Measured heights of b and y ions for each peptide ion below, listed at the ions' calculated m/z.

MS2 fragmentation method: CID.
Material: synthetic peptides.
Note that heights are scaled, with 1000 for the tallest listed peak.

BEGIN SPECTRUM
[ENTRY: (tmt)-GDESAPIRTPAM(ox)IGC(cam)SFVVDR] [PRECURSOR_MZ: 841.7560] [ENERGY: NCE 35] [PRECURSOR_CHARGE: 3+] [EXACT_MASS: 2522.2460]
peak_mz | I | annotation
402.219 | 250 | b2
528.288 | 125 | b8++
578.812 | 125 | b9++
689.330 | 125 | b5
939.435 | 125 | y8
997.003 | 250 | y18++
1018.493 | 125 | b17++
1052.519 | 125 | y9
1061.525 | 375 | y19++
1175.074 | 1000 | b20++
END SPECTRUM

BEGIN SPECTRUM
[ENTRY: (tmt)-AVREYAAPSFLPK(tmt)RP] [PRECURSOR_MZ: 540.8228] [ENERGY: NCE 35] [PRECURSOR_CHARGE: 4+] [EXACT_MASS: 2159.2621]
peak_mz | I | annotation
278.692 | 179 | b3++
301.207 | 71 | b1
329.550 | 143 | y6+++
343.213 | 143 | b4++
363.745 | 71 | y4++
390.911 | 143 | y8+++
400.276 | 107 | b2
420.287 | 71 | y5++
424.745 | 71 | b5++
460.264 | 107 | b6++
493.821 | 143 | y6++
495.782 | 286 | b7++
544.309 | 36 | b8++
585.863 | 821 | y8++
587.825 | 607 | b9++
620.695 | 36 | y14+++
621.382 | 607 | y9++
629.430 | 36 | y3
630.373 | 322 | b13+++
656.901 | 428 | y10++
661.359 | 1000 | b10++
717.901 | 286 | b11++
726.482 | 143 | y4
738.432 | 393 | y11++
802.954 | 250 | y12++
990.557 | 36 | b7
END SPECTRUM

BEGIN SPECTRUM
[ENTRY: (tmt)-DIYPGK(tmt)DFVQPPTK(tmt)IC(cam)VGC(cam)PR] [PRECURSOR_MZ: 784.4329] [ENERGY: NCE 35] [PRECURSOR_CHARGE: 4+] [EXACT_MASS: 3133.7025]
peak_mz | I | annotation
272.172 | 30 | y2
345.197 | 210 | b1
431.207 | 20 | y7++
432.202 | 10 | y3
458.281 | 140 | b2
472.927 | 10 | y10+++
489.224 | 60 | y4
505.278 | 20 | y11+++
547.964 | 10 | y12+++
566.842 | 110 | b6++
580.987 | 20 | y13+++
588.292 | 60 | y5
609.836 | 30 | y8++
621.345 | 260 | b3
624.355 | 1000 | b7++
630.009 | 20 | y14+++
660.360 | 20 | y9++
668.352 | 20 | y15+++
697.890 | 210 | b8++
708.886 | 140 | y10++
718.397 | 40 | b4
747.424 | 210 | b9++
748.323 | 330 | y6
757.413 | 660 | y11++
758.775 | 190 | b14+++
775.419 | 50 | b5
787.438 | 30 | y16+++
796.470 | 60 | b15+++
806.445 | 40 | y17+++
811.453 | 680 | b10++
821.442 | 40 | y12++
838.796 | 290 | y18+++
849.813 | 90 | b16+++
859.980 | 40 | b11++
861.407 | 90 | y7
870.976 | 90 | y13++
882.836 | 130 | b17+++
893.150 | 110 | y19+++
901.843 | 30 | b18+++
908.506 | 30 | b12++
930.845 | 270 | y20+++
944.510 | 510 | y14++
955.187 | 130 | b19+++
959.030 | 30 | b13++
987.538 | 220 | b20+++
1002.024 | 120 | y15++
1180.653 | 40 | y16++
1209.164 | 10 | y17++
1218.665 | 10 | y8
1247.704 | 10 | b7
1257.690 | 40 | y18++
1319.713 | 20 | y9
1339.222 | 20 | y19++
1394.772 | 20 | b8
1416.765 | 40 | y10
1493.840 | 10 | b9
1513.818 | 130 | y11
1621.899 | 30 | b10
END SPECTRUM

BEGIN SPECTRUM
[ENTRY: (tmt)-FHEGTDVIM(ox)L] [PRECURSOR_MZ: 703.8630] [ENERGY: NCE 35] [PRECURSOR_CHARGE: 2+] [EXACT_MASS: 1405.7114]
peak_mz | I | annotation
279.137 | 100 | y2
392.221 | 60 | y3
458.722 | 120 | b6++
491.290 | 10 | y4
508.256 | 310 | b7++
514.298 | 30 | b2
515.747 | 10 | y9++
564.798 | 190 | b8++
606.317 | 70 | y5
638.316 | 1000 | b9++
643.340 | 30 | b3
801.409 | 20 | b5
893.428 | 10 | y8
916.436 | 80 | b6
1015.505 | 160 | b7
1128.589 | 270 | b8
END SPECTRUM

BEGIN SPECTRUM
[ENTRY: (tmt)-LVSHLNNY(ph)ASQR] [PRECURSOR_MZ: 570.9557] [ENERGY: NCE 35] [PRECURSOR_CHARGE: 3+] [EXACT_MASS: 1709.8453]
peak_mz | I | annotation
175.119 | 100 | y1
231.127 | 10 | y4++
303.178 | 80 | y2
333.710 | 1000 | b4++
343.254 | 90 | b1
352.642 | 20 | y5++
390.210 | 600 | y3
409.663 | 40 | y6++
442.323 | 280 | b2
447.274 | 660 | b6++
461.247 | 380 | y4
466.685 | 100 | y7++
504.295 | 270 | b7++
523.227 | 590 | y8++
529.355 | 750 | b3
591.756 | 70 | y9++
625.810 | 500 | b8++
635.272 | 50 | y10++
661.329 | 250 | b9++
666.414 | 910 | b4
684.806 | 40 | y11++
704.276 | 370 | y5
704.845 | 160 | b10++
768.874 | 90 | b11++
779.498 | 200 | b5
818.319 | 560 | y6
893.541 | 40 | b6
932.362 | 790 | y7
1007.584 | 10 | b7
1045.446 | 140 | y8
END SPECTRUM

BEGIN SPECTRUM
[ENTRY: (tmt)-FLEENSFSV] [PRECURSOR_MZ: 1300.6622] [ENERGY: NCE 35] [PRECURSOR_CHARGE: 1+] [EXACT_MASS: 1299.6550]
peak_mz | I | annotation
377.239 | 70 | b1
490.323 | 170 | b2
619.365 | 520 | b3
748.408 | 510 | b4
862.451 | 580 | b5
924.431 | 20 | y8
949.483 | 620 | b6
1096.551 | 820 | b7
1183.583 | 1000 | b8
END SPECTRUM

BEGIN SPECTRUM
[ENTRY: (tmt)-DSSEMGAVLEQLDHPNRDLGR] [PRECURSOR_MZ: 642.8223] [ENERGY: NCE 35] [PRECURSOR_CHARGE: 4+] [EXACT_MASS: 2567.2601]
peak_mz | I | annotation
230.629 | 20 | y4++
322.174 | 10 | y8+++
345.197 | 70 | b1
414.228 | 60 | y7++
432.229 | 10 | b2
440.897 | 10 | y11+++
482.757 | 250 | y8++
483.911 | 40 | y12+++
519.261 | 50 | b3
521.606 | 170 | y13+++
540.271 | 80 | y9++
554.629 | 190 | y14+++
578.308 | 70 | y15+++
596.813 | 160 | y10++
616.353 | 30 | y5
648.304 | 150 | b4
660.842 | 140 | y11++
703.679 | 10 | b17+++
713.020 | 10 | y19+++
725.363 | 650 | y12++
730.395 | 10 | y6
742.022 | 100 | b18+++
779.344 | 70 | b5
781.905 | 1000 | y13++
798.723 | 20 | b20+++
827.448 | 40 | y7
831.440 | 340 | y14++
836.366 | 120 | b6
866.958 | 100 | y15++
871.417 | 40 | b14++
895.469 | 240 | y16++
907.403 | 320 | b7
960.989 | 30 | y17++
964.507 | 40 | y8
976.965 | 10 | b16++
1006.471 | 130 | b8
1119.555 | 10 | b9
END SPECTRUM

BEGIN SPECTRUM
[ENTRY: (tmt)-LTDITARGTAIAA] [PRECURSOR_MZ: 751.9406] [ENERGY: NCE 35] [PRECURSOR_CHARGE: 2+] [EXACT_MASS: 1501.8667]
peak_mz | I | annotation
274.176 | 30 | y3
343.254 | 160 | b1
416.238 | 30 | y9++
444.302 | 80 | b2
472.780 | 90 | y10++
500.803 | 790 | b7++
529.314 | 30 | b8++
530.293 | 10 | y11++
559.329 | 850 | b3
579.838 | 70 | b9++
580.817 | 50 | y12++
615.356 | 380 | b10++
659.383 | 80 | y7
672.413 | 1000 | b4
707.417 | 630 | b12++
730.421 | 390 | y8
773.461 | 100 | b5
831.468 | 220 | y9
844.498 | 90 | b6
944.552 | 800 | y10
1000.599 | 30 | b7
1059.579 | 110 | y11
1158.668 | 20 | b9
1160.627 | 270 | y12
1229.705 | 40 | b10
1342.789 | 10 | b11
END SPECTRUM

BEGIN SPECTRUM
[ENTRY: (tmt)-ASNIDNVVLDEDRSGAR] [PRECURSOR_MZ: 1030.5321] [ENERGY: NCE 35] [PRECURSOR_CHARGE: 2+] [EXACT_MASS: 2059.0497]
peak_mz | I | annotation
301.207 | 10 | b1
388.239 | 20 | b2
390.210 | 110 | y4
502.282 | 90 | b3
546.311 | 230 | y5
615.366 | 70 | b4
661.338 | 60 | y6
665.839 | 90 | y12++
730.393 | 1000 | b5
790.380 | 240 | y7
835.931 | 20 | b13++
844.436 | 110 | b6
879.447 | 10 | b14++
880.432 | 20 | y16++
905.407 | 40 | y8
907.958 | 40 | b15++
943.505 | 430 | b7
1018.491 | 10 | y9
1042.573 | 90 | b8
1117.560 | 20 | y10
1155.657 | 70 | b9
1216.628 | 20 | y11
1270.684 | 650 | b10
1330.671 | 330 | y12
1399.727 | 80 | b11
1445.698 | 10 | y13
1514.754 | 260 | b12
1670.855 | 20 | b13
1814.908 | 10 | b15
1885.945 | 90 | b16
END SPECTRUM